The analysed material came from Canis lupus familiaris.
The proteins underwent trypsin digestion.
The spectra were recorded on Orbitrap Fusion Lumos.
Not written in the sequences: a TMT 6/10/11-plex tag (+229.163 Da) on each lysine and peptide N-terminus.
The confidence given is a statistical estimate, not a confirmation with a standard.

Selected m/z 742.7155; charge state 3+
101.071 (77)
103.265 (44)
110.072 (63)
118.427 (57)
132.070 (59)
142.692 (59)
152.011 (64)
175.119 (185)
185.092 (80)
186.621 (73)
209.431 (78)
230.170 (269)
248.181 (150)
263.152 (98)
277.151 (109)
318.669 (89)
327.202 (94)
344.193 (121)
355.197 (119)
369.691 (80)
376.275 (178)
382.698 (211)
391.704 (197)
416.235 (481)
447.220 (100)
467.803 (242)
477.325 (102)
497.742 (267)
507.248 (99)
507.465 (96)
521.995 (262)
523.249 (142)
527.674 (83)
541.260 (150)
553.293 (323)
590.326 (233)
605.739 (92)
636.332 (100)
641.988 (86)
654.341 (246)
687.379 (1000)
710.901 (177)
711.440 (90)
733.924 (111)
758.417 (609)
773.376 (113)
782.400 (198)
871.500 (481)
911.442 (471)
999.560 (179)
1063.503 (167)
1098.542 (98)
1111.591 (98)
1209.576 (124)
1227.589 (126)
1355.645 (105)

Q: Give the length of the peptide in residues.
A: Its length is 19 residues.

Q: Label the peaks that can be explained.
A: {"175.119": "y1 +R", "590.326": "y6", "687.379": "y7 +P", "344.193": "y7^2", "758.417": "y8 +A", "871.500": "y9 +L", "999.560": "y10 +Q", "416.235": "b2 +AN[Deamidated]", "553.293": "b3 +H", "277.151": "b3^2", "654.341": "b4 +T", "782.400": "b5 +Q", "391.704": "b5^2", "911.442": "b6 +E", "1227.589": "b9 +TSQ", "1355.645": "b10 +Q", "636.332": "b4-18", "318.669": "b4-18^2", "382.698": "b5-18^2", "447.220": "b6-18^2", "497.742": "b7-18^2", "541.260": "b8-18^2", "1209.576": "b9-18", "185.092": "internal PS", "355.197": "internal APSV", "101.071": "immonium Q", "110.072": "immonium H", "230.170": "whole tag"}

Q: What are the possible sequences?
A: AN[Deamidated]HTQETSQQLAPSVASAR
Reliability: 98%

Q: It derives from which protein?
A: PDZ and LIM domain 5 (PDLIM5, A0A8P0SF54), residues 317 to 335.

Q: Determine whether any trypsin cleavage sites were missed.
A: Zero missed sites.